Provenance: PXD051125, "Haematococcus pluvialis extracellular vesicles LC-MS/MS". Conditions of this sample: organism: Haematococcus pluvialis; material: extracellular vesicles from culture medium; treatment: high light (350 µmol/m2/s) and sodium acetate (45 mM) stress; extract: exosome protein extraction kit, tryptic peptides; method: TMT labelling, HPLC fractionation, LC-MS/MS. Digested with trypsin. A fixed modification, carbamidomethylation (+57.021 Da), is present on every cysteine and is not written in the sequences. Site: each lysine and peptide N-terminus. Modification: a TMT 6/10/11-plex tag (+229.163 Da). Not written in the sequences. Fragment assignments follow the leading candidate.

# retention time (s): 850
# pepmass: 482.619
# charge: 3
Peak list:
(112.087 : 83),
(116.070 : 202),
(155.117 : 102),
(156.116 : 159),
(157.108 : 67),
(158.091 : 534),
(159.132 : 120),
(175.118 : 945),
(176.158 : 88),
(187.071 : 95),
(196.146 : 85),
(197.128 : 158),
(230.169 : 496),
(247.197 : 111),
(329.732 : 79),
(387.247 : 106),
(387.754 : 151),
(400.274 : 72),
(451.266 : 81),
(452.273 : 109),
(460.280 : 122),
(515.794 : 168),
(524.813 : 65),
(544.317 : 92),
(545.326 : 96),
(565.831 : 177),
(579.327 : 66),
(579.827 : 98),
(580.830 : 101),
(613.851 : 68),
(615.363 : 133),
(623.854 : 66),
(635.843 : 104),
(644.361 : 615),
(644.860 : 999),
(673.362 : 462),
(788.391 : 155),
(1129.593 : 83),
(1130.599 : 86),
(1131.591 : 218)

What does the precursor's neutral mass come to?
1444.835 Da = 3 × (m/z − 1.00728).

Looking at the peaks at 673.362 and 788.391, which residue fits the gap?
With a residue mass of 115.027, aspartate (D) matches the gap of 115.029.

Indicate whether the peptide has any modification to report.
No, there is none to report.

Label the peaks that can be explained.
y1 = 175.118; y1-17 = 158.091; tag ion = 230.169; y5 = 673.362; b5^2 = 515.794; y6 = 788.391; b3^2 = 387.247; b6^2 = 579.827; y4 = 544.317; immonium R-17 = 112.087; b2^2 = 329.732; y1-18 = 157.108

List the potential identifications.
KADEQQLR [near certain]

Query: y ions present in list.
y1, y4, y5 and y6.

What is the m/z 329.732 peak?
You are looking at b2^2 at m/z 329.732, which corresponds to the first 2 residues (KA), charge 2+.

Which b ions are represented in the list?
b2, b3, b5 and b6.

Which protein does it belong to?
HDAC_interact domain-containing protein (HaLaN_14668, A0A699Z5W1, Haematococcus lacustris), residues 538 to 545.